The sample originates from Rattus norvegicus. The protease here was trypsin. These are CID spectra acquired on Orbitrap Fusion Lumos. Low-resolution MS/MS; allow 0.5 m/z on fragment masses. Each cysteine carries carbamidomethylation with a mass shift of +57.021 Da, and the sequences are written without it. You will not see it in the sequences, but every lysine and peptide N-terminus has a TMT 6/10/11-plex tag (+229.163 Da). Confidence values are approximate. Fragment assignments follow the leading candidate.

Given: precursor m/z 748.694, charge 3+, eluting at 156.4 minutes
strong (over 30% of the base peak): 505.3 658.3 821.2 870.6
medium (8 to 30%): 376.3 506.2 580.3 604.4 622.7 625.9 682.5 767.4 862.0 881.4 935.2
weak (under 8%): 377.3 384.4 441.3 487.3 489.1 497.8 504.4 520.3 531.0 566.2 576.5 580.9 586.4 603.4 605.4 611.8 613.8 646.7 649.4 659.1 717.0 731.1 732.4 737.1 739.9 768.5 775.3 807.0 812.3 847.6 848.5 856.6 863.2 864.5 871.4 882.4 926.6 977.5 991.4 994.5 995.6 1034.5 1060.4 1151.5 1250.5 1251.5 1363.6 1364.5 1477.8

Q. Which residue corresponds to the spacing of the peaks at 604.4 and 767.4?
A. A residue mass of 163.1, that of tyrosine (Y), matches the observed gap of 163.0.

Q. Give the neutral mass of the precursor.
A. 2243.060 Da, calculated as (m/z − 1.00728) × 3.

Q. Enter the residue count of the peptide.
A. Peptide length = 15 residues.

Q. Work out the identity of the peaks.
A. 821.2 b12++; 870.6 b13++; 505.3 y2; 682.5 b10++; 604.4 y3; 625.9 b9++; 376.3 y1; 881.4 y5; 935.2 b14++; 506.2 y2 isotope; 767.4 y4; 1250.5 b9; 605.4 y3 isotope; 882.4 y5 isotope; 1363.6 b10; 1251.5 b9 isotope; 977.5 y6-NH3; 994.5 y6; 991.4 b7; 377.3 y1 isotope; 768.5 y4 isotope; 1364.5 b10 isotope; 586.4 y3-H2O; 441.3 y5++; 1151.5 b8; 775.3 b5; 995.6 y6 isotope

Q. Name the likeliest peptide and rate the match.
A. {"GEDDESECVINYVEK": 0.99}

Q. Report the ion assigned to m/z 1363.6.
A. What appears at m/z 1363.6 is b10, namely the first 10 residues (GEDDESECVI), charge 1+.

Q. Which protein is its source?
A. Cytosolic 10-formyltetrahydrofolate dehydrogenase (Aldh1l1, P28037), residues 397 to 411.